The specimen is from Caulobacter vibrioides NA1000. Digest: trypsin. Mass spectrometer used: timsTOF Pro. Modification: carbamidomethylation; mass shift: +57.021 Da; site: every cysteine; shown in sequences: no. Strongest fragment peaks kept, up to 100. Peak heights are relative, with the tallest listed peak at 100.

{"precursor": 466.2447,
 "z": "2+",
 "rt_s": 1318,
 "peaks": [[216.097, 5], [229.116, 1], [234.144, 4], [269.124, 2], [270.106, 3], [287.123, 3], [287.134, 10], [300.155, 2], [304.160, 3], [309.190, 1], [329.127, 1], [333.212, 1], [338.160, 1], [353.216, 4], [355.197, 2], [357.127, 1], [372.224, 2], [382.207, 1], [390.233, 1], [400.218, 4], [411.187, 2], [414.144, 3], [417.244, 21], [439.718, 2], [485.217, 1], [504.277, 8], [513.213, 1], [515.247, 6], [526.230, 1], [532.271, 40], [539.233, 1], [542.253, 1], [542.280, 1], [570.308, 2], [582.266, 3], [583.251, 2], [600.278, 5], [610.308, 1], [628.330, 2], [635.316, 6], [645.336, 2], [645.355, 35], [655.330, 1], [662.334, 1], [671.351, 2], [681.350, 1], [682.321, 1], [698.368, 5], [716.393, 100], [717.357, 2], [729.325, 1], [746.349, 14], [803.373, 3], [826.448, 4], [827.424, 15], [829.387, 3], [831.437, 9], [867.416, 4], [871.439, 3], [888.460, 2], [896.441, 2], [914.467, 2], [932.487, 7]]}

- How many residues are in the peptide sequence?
  8 residues.

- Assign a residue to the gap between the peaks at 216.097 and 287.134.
  The residue matching the gap of 71.037 is alanine (A), residue mass 71.037.

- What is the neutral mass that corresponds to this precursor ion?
  930.475 Da; that is (m/z − 1.00728) times 2.

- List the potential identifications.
  SQAIDIER
Probability correct: 0.99

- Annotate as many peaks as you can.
  y6 at 716.393 | y4 at 532.271 | y5 at 645.355 | y3 at 417.244 | y7-NH3 at 827.424 | b3 at 287.134 | b5 at 515.247 | b2 at 216.097 | b4 at 400.218 | y7-H2O at 826.448 | y2 at 304.160 | b3-NH3 at 270.106 | int AID at 300.155 | b3-H2O at 269.124 | b6 at 628.330 | a4 at 372.224 | b4-H2O at 382.207 | int ID at 229.116